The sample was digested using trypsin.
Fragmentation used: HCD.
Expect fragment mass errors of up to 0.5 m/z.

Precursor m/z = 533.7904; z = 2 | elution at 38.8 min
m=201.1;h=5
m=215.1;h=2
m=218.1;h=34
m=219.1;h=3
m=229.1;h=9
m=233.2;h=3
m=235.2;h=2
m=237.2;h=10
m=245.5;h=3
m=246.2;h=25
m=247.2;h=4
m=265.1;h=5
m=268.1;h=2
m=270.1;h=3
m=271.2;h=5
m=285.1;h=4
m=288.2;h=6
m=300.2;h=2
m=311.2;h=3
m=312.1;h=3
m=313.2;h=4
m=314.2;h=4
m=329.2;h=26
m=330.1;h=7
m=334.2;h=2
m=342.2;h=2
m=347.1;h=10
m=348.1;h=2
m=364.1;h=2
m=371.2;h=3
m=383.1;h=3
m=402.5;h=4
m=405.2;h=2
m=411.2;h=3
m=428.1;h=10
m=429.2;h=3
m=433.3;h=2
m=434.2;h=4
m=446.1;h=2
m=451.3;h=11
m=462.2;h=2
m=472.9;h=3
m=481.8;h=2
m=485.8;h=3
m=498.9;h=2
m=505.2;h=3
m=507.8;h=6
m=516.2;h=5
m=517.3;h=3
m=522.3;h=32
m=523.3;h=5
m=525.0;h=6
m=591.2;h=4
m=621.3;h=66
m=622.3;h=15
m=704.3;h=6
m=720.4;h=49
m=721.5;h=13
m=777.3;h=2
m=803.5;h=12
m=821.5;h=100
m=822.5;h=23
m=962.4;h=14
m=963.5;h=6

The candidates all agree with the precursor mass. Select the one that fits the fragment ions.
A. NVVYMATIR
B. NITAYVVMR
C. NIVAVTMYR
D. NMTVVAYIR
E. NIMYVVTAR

D; NMTVVAYIR. Series b and y, matched ions: 3 for A, 3 for B, 1 for C, 11 for D and 7 for E.

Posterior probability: 0.99
Peak identities:
- y2, 288.2
- y3, 451.3
- y4, 522.3
- y5, 621.3
- y5++, 311.2
- y6, 720.4
- y7, 821.5
- b2, 246.2
- b3, 347.1
- b4, 446.1
- y2-H2O, 270.1
- y2-NH3, 271.2
- y3-NH3, 434.2
- y4-NH3, 505.2
- y7-H2O, 803.5
- b2-NH3, 229.1
- b3-H2O, 329.2
- b4-H2O, 428.1
- a2, 218.1
- y4 isotope, 523.3
- y5 isotope, 622.3
- y6 isotope, 721.5
- y7 isotope, 822.5